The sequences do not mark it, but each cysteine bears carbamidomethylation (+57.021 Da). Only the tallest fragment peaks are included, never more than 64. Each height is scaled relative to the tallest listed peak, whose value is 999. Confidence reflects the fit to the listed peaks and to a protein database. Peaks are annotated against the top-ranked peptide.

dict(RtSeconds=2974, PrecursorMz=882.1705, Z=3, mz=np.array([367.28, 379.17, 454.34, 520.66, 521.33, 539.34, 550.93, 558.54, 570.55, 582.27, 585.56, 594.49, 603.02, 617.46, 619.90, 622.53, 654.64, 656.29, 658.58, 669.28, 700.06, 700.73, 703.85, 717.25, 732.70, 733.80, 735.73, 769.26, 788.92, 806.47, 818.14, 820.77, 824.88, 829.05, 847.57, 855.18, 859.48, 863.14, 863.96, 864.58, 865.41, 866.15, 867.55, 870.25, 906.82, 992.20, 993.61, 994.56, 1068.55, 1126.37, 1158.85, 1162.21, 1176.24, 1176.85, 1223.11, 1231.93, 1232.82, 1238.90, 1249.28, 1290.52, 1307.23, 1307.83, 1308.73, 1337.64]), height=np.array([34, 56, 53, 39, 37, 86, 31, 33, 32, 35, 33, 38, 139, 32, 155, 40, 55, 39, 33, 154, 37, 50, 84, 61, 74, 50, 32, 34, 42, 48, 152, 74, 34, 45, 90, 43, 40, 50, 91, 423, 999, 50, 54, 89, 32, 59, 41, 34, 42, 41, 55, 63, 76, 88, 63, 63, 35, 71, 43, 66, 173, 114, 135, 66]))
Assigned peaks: 619.90 (b12++), 669.28 (b13++), 703.85 (y13++), 788.92 (y15++), 1068.55 (b10+), 1176.24 (b23++), 1238.90 (b12+), 1307.83 (y12+)
Interpretation: KIFEPIGVIAAVVPTTNPTSTTIFK, 0.90
Mods: none
Chemical formula: C124H202N28O35
Monoisotopic mass: 2643.4887 Da
Mass error: +0.4 ppm
Backbone bonds with an ion: 4 of 24
Taxon: Anaerotignum neopropionicum
Measured neutral mass: 2643.490 Da
Residues whose order the peaks leave open: K1-A10, A11-V12, P14-I23, F24-K25

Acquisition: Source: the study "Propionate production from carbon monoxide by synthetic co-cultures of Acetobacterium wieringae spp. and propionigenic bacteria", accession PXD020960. Species listed for the study: Acetobacterium wieringae and Anaerotignum neopropionicum DSM 3847. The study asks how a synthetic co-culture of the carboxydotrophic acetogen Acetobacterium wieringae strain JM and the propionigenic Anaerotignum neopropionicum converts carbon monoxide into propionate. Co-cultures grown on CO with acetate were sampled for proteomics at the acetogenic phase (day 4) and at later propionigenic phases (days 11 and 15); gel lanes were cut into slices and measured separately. Recorded for this sample: strain: Acetobacterium wieringae strain JM + Anaerotignum neopropionicum DSM 3847; material: cell pellet; treatment: carbon monoxide with 20 mM acetate; medium: basal medium with 1 mM formate, 0.1 g/L yeast extract, 20 mM acetate, CO/N2/CO2 (50:30:20) headspace; time: day 15; extract: SDS lysate, in-gel trypsin digest; fraction: gel slice 1. enzyme=trypsin. Data were collected with CID fragmentation on LTQ Orbitrap. Fragment masses are of low resolution, good to about 0.5 m/z.